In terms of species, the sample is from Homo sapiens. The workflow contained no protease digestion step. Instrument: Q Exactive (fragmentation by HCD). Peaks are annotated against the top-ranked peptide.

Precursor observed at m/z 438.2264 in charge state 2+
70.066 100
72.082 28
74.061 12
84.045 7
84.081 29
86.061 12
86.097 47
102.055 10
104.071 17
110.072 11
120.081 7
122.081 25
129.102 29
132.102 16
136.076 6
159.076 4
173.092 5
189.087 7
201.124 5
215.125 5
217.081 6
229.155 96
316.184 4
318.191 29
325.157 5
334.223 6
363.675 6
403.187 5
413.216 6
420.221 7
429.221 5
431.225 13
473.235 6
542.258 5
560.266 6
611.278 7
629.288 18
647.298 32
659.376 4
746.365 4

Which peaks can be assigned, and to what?
- 70.066: imm. P
- 229.155: y2+
- 86.097: imm. L/I
- 647.298: b7+
- 84.081: imm. K-NH3
- 629.288: b7-H2O+
- 132.102: y1+
- 102.055: imm. E
- 189.087: a2+
- 84.045: imm. E-H2O
- 217.081: b2+
- 560.266: b6+
- 473.235: b5+
- 363.675: b8-H2O++
- 429.221: p-H2O++
- 542.258: b6-H2O+
- 659.376: y7+
- 159.076: int(AS)
- 316.184: y3+

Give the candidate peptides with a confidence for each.
SEKGASSPL (0.99)